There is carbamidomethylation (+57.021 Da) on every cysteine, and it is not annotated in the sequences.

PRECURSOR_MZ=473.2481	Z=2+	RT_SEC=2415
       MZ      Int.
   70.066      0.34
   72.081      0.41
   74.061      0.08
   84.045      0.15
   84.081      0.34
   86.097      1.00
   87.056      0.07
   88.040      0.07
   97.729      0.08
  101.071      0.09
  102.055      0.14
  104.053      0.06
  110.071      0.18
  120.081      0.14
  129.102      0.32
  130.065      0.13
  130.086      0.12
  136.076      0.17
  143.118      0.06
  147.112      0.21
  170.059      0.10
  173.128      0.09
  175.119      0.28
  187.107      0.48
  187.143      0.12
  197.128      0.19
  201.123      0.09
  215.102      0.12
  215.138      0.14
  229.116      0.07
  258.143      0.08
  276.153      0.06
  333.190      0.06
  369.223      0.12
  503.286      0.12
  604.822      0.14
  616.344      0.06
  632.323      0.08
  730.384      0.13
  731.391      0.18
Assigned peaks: y1+ +K at 147.112, y2+ +E at 276.153, y4+ +IN at 503.286, y5+ +E at 632.323, y6+ +V at 731.391, b2+ +DV at 215.102, y1-H2O+ at 129.102, y1-NH3+ at 130.086, y2-H2O+ at 258.143, a1+ at 88.040, a2+ at 187.107, internal VE-CO at 201.123, internal VE at 229.116, immonium V at 72.081, immonium E-H2O at 84.045, immonium K-NH3 at 84.081, immonium L/I at 86.097, immonium N at 87.056, immonium E at 102.055
Putative peptide: DVVEINEK - 99%
Modifications: none; Error: +0.2 ppm; Share of listed intensity explained: 60%; Bonds covered: 5 of 7; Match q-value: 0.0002; Precursor neutral mass: 944.482 Da

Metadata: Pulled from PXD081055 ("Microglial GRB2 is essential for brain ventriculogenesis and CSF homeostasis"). Origin (species): Mus musculus. Sample details: material: whole brain; genotype: wild type (Grb2 fl/fl control). Protein digestion was performed with trypsin. Fragment spectra were generated by HCD and measured on Q Exactive Plus.